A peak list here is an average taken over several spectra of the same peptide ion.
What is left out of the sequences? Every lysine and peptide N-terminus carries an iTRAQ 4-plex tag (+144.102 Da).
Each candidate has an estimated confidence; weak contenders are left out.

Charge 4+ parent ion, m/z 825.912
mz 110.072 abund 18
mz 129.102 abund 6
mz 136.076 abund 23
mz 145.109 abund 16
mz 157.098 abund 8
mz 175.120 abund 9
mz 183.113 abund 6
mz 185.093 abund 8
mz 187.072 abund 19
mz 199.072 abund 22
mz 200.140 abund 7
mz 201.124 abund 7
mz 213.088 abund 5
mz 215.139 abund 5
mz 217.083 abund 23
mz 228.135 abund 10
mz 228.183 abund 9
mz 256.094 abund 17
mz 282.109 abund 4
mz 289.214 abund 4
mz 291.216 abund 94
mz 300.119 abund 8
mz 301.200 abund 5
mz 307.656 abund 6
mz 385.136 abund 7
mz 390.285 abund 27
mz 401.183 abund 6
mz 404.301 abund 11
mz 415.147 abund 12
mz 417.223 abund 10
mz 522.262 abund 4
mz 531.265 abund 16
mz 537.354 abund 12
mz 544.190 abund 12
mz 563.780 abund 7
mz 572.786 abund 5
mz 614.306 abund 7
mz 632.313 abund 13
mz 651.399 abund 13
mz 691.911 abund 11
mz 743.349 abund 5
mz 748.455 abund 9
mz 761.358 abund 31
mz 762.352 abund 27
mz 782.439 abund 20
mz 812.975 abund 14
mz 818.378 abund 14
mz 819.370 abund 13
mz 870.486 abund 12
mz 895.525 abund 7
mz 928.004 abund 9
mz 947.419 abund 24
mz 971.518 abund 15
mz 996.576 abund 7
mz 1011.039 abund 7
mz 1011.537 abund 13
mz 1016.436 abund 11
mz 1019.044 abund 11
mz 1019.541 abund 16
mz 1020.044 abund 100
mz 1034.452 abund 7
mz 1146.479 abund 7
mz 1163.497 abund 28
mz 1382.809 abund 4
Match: GSQNTEGESEVPSDDEINKTIMNFVK
Certainty: 0.99
Mods: only the fixed ones | Calculated mass: 3299.6193 Da | Bonds covered: 22 of 25 | Source protein: High molecular weight rhoptry protein 2 (RhopH2, C0H571) | Location: 130-155
Peak assignments: 1020.044 = y15++, 291.216 = y1, 761.358 = b6, 1163.497 = b10, 390.285 = y2, 762.352 = b6 13C, 947.419 = b8, 217.083 = int ES, 199.072 = int ES-H2O, 782.439 = y5, 187.072 = int EG, 531.265 = b4, 145.109 = tag ion, 971.518 = y14++, 818.378 = b7, 812.975 = y11++, 632.313 = b5, 651.399 = y4, 819.370 = b7 13C, 1011.537 = y15-NH3++, 537.354 = y3, 415.147 = int PSDD, 870.486 = y12++, 544.190 = int PSDDE, 1016.436 = b9-H2O, 691.911 = y9++, 228.135 = int IN, 417.223 = b3, 748.455 = y10++, 928.004 = y13++, 185.093 = int PS, 300.119 = int PSD, 157.098 = int PS-CO, 200.140 = int IN-CO, 996.576 = y7, 1034.452 = b9, 614.306 = b5-H2O, 895.525 = y6, 1011.039 = y15-H2O++, 1146.479 = b10-NH3, 743.349 = b6-H2O, 215.139 = int TI, 282.109 = int PSD-H2O, 1382.809 = y9

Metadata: Biological source: Plasmodium falciparum. Precursors were fragmented using HCD.